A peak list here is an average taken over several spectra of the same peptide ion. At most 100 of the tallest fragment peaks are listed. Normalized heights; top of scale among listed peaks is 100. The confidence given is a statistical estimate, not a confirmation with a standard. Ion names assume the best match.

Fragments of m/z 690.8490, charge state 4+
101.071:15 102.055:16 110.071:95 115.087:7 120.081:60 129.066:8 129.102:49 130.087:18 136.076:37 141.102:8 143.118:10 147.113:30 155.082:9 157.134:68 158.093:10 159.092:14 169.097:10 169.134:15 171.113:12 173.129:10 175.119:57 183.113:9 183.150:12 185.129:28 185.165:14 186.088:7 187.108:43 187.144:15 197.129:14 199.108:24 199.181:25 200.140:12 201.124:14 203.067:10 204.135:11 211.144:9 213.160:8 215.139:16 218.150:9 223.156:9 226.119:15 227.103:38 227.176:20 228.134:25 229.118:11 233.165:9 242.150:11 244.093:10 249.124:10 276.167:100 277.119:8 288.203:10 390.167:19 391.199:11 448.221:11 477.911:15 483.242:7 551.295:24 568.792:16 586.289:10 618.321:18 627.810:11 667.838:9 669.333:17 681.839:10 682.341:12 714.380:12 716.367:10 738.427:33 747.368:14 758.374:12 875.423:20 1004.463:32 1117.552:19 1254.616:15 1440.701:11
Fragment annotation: Q immonium 101.071, E immonium 102.055, H immonium 110.071, Y immonium 136.076, a2 157.134, y1-NH3 158.093, W immonium 159.092, y1 175.119, b2 185.129, y2 276.167, PEY internal 390.167, y3 391.199, PPEYV internal 586.289, y5 618.321, y10²⁺ 627.810, y6 747.368, y7 875.423, y8 1004.463, y9 1117.552, y10 1254.616, y11 1440.701
Proposed peptide: ALPPEYVATHLQWHIEQENIDTR - very high
Modified residues: none
Theoretical neutral mass: 2759.3667 Da
Explained intensity: 42%
Bond coverage: 11 of 22
Order not shown by the fragments: A1-L2, P3-Q12, N19-I20

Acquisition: In terms of species, the sample is from Escherichia coli. Fragmentation | HCD.